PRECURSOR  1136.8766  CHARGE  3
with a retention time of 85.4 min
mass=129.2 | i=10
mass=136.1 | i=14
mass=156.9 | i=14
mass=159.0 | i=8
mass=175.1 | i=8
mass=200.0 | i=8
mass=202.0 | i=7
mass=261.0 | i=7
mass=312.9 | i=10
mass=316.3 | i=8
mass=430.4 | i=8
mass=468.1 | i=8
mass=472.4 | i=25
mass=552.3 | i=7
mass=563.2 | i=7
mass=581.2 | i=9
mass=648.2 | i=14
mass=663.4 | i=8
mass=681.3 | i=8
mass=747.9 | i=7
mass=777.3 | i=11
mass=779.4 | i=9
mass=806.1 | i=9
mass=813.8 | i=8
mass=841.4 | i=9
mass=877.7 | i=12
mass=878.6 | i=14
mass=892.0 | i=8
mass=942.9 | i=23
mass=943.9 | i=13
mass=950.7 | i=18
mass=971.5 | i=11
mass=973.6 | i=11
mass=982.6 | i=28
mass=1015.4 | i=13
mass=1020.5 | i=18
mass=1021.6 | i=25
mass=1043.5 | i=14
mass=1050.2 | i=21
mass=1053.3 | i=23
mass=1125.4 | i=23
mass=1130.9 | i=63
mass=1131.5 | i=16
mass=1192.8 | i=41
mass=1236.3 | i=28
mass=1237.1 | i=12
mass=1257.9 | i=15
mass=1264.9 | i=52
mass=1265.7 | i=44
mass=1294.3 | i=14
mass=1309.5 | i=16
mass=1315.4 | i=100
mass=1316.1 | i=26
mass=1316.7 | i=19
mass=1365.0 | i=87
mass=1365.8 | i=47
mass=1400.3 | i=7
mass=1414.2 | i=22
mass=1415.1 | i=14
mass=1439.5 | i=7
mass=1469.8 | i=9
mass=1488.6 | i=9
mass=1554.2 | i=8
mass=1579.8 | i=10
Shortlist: {"YSNSEVVTGSGLDSQKSDEEYRELFDLALR via the M+1 peak": "85%"}
Modified residues: none; Molecular formula: C146H227N39O55; Theoretical neutral mass: 3406.6165 Da; Backbone bonds with an ion: 14 of 29; Protein match: Cytoplasmic FMR1-interacting protein 2 (Cyfip2, Q5SQX6); Residues: 366-395; Organism: Mus musculus; Precursor neutral mass: 3407.608 Da (M+1 peak)
Fragment ions: 136.1 (imm Y), 175.1 (y1), 472.4 (y4), 563.2 (b5-18), 581.2 (b5), 663.4 (b6-17), 777.3 (y12^2), 779.4 (b7), 878.6 (y14^2), 942.9 (y15^2), 1015.4 (y27^3), 1050.2 (y17^2), 1053.3 (y28^3 or a11), 1130.9 (precursor-18^3), 1192.8 (y20^2), 1236.3 (y21^2), 1264.9 (y22^2), 1309.5 (b13), 1315.4 (y23^2), 1365.0 (y24^2), 1414.2 (y25^2), 1469.8 (y26-18^2), 1579.8 (y28^2)

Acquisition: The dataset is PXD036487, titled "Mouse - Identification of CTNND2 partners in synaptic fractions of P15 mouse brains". The biological material was derived from Mus musculus. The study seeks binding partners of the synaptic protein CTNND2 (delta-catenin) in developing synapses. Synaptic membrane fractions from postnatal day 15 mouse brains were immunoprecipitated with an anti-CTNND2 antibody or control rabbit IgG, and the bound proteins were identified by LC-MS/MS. Experimental condition: strain: Swiss; material: brain synaptic membrane fraction; time: postnatal day 15. Peptides were produced with trypsin as the protease. The peptide ions were fragmented by HCD; the mass spectrometer was Orbitrap Fusion. Low-resolution MS/MS; allow 0.5 m/z on fragment masses.